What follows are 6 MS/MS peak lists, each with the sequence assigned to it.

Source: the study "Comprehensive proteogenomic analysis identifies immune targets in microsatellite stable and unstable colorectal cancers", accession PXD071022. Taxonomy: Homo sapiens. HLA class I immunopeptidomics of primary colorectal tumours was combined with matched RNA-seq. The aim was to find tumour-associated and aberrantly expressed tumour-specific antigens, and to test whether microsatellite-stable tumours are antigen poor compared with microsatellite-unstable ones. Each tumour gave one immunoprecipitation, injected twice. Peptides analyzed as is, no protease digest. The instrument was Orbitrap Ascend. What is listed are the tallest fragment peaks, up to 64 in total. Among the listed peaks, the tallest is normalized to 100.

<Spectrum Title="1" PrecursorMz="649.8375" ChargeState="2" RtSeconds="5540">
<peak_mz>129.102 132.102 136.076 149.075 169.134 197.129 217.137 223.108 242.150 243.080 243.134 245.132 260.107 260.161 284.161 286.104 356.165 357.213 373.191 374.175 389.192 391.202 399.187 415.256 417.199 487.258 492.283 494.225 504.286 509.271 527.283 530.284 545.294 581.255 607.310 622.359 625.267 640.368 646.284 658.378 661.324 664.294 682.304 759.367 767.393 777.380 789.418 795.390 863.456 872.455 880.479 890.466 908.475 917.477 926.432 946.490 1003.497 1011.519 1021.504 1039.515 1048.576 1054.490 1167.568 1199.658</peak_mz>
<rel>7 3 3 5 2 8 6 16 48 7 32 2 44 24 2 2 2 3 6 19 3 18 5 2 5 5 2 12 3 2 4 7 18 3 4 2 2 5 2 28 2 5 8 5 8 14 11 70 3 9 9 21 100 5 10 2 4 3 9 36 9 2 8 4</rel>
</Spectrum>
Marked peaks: {"y1": 132.102, "imm(Y)": 136.076, "internal IM-CO": 217.137, "a2": 223.108, "y2-H2O": 242.150, "y2-NH3": 243.134, "internal IM": 245.132, "internal MQ": 260.107, "y2": 260.161, "y3-H2O": 373.191, "y3-NH3": 374.175, "b7-H2O^2+": 389.192, "y3": 391.202, "internal STLI": 415.256, "internal DSTL": 417.199, "y4-NH3": 487.258, "b4": 494.225, "y4": 504.286, "b5": 581.255, "b6-H2O": 664.294, "b6": 682.304, "a7": 767.393, "b7-H2O": 777.380, "b7": 795.390, "a8": 880.479, "b8-H2O": 890.466, "b8": 908.475, "a9": 1011.519, "b9-H2O": 1021.504, "b9": 1039.515, "y9": 1048.576, "b10": 1167.568}
Best candidate: SYKDSTLIMQL
Conf.: high, 99%
Other contenders: none

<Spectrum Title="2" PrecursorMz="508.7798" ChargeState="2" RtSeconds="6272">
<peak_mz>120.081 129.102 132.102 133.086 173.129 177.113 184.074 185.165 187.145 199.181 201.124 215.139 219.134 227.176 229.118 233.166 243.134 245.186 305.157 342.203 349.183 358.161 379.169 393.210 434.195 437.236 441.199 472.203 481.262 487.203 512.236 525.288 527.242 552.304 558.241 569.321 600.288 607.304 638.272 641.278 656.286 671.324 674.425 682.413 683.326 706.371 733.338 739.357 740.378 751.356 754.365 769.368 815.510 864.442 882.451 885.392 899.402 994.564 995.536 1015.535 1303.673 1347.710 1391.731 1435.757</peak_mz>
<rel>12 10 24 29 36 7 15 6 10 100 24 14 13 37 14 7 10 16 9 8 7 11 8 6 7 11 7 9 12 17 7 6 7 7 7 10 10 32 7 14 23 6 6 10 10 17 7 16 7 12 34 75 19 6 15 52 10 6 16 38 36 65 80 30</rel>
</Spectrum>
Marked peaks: {"y1": 132.102, "a2": 215.139, "y2-H2O": 227.176, "b2": 243.134, "y2": 245.186, "b3": 358.161, "b4": 487.203, "b5": 600.288, "b6": 671.324, "b7-H2O": 754.365}
Best candidate: IEDEIATIL
Conf.: fairly high, 90%
Other contenders: none

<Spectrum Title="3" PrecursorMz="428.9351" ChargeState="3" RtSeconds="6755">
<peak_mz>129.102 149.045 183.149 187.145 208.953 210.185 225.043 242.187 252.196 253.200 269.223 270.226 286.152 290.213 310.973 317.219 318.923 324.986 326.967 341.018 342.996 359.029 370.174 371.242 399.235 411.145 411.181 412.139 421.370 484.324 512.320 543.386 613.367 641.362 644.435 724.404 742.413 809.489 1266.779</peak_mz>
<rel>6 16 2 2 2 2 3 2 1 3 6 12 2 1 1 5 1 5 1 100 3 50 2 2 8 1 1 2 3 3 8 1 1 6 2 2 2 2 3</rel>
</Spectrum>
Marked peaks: {"b2": 286.152, "y3": 317.219, "a3": 371.242, "b3": 399.235, "a4": 484.324, "b4": 512.320, "y5": 543.386, "a5": 613.367, "b5": 641.362, "y6": 644.435, "b6-H2O": 724.404, "b6": 742.413}
Best candidate: REILETLIKGL
Conf.: fairly high, 90%
Other contenders: none

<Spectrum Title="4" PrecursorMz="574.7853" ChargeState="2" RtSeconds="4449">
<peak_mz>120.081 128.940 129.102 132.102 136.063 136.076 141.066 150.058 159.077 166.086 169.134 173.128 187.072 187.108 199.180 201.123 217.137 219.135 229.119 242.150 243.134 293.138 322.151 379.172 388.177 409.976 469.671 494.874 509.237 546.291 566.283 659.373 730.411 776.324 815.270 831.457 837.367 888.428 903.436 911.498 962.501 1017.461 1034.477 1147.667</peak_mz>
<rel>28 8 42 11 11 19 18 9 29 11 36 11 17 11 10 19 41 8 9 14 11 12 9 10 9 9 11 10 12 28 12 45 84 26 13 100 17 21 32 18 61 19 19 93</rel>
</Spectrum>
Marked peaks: {"y1": 132.102, "a2": 159.077, "b2": 187.072, "y2-H2O": 243.134, "b9^2+": 509.237, "y4": 546.291, "y5": 659.373, "y6": 730.411, "y7": 831.457, "b8": 888.428, "y8": 962.501, "b9": 1017.461}
Best candidate: GEMTALREEL
Conf.: high, 99%
Other contenders: none

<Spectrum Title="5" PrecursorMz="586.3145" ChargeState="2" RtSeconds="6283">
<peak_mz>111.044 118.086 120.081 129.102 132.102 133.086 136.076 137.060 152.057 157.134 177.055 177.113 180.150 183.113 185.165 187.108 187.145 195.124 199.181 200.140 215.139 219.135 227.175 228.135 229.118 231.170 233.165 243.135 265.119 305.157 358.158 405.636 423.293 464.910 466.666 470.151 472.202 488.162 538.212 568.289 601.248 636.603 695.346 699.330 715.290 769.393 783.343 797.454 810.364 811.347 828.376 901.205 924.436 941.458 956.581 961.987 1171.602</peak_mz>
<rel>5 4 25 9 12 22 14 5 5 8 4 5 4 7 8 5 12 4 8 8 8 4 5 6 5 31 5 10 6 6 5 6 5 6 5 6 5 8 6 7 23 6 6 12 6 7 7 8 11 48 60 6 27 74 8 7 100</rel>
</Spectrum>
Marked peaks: {"y1": 132.102, "internal LN-CO": 200.140, "a2": 215.139, "internal LN": 228.135, "y2": 231.170, "b2": 243.135, "b3": 358.158, "b4": 472.202, "internal EDNE": 488.162, "b5": 601.248, "b7-H2O": 810.364, "b7-NH3": 811.347, "b7": 828.376, "b8-NH3": 924.436, "b8": 941.458}
Best candidate: IEDNELNIVL
Conf.: high, 98%
Other contenders: none

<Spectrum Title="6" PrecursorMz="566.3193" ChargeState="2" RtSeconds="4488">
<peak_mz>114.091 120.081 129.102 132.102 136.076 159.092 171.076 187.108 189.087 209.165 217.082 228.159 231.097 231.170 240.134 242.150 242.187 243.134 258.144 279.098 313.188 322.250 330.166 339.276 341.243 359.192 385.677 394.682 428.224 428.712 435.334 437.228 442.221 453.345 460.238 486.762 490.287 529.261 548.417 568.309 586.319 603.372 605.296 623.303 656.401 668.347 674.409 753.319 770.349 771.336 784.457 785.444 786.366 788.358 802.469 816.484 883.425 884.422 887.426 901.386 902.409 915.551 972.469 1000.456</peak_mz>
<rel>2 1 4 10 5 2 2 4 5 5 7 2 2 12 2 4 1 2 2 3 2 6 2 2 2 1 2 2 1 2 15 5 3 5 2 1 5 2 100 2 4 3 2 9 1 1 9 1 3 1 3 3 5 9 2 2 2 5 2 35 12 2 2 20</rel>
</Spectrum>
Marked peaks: {"y1-H2O": 114.091, "y1": 132.102, "a2": 189.087, "b2": 217.082, "y2-H2O": 243.134, "b3": 330.166, "y4": 490.287, "b5": 529.261, "y5": 603.372, "y6-H2O": 656.401, "y6": 674.409, "y7-H2O": 784.457, "y7-NH3": 785.444, "y7": 802.469, "y8": 915.551}
Best candidate: SELQAIKTEL
Conf.: fairly high, 95%
Other contenders: none
Likely co-fragmented peptide: KETTYYDVL [z=2] - y2 231.170, b2 258.144, b3 359.192, b4 460.238, b5 623.303, b6 786.366, b8 1000.456